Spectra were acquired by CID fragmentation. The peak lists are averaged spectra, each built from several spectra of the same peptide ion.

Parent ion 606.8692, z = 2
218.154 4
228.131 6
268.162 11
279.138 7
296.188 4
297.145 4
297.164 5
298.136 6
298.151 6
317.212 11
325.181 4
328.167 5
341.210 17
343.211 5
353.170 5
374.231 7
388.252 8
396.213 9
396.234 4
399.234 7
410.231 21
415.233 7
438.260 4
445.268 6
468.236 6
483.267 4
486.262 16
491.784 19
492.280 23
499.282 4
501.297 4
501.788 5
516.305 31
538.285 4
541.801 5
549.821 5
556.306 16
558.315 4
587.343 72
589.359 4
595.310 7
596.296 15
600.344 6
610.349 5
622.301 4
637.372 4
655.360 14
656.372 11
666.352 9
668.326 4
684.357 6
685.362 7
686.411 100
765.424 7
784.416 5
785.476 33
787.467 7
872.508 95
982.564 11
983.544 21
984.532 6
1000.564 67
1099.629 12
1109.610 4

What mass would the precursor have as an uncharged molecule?
Subtract 1.00728 from the m/z and multiply the result by 2: 1211.724 Da.

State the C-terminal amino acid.
Lysine (K)

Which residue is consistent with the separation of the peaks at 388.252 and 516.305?
The separation is 128.053, consistent with glutamine (Q) at residue mass 128.059.

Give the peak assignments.
y3 (317.21), y4 (388.25), y5 (516.31), y6 (587.34), y7 (686.41), y8 (785.48), y9 (872.51), y10 (1000.56), y11 (1099.63), b3 (341.21), y5-NH3 (499.28), y10-H2O (982.56), y10-NH3 (983.54), y10-H2O 2+ (491.78), y10-NH3 2+ (492.28), y11-NH3 2+ (541.80), b4-H2O (410.23), int(VQ) (228.13), y10-NH3 isotope (984.53)

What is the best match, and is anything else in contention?
IVQSVVAQAVAK
Estimated confidence: 0.99

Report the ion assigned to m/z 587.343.
mz=587.343; ion=y6; description=the last 6 residues (AQAVAK), charge 1+